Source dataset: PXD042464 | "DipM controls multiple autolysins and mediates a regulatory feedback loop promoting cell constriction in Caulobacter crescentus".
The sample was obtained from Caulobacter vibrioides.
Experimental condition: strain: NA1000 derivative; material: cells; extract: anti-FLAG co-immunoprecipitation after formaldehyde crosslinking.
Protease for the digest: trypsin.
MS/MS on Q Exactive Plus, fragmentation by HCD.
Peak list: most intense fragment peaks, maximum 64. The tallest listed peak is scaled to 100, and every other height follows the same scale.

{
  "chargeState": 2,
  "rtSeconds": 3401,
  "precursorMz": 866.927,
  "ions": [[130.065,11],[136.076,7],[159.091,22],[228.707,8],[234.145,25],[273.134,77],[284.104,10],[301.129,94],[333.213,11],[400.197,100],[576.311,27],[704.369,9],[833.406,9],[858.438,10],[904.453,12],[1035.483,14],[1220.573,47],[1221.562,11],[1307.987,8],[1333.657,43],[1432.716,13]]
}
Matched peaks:
234.145,y2
333.213,y3
576.311,y5
704.369,y6
833.406,y7
904.453,y8
1035.483,y9
1220.573,y11
1333.657,y12
1432.716,y13
301.129,b2
400.197,b3
284.104,b2-NH3
273.134,a2
159.091,imm. W
Matches: {"NWVLGQMAEQGWVSK": "secure"}
Monoisotopic mass: 1731.8403 Da
Matched intensity: 90%
Cleavages seen: 10 of 14
Source protein: Penicillin-binding protein 1A (pbpY, A0A0H3C958)
Observed mass: 1731.839 Da
Residues whose order the peaks leave open: N1-W2, G5-Q6, G11-W12, S14-K15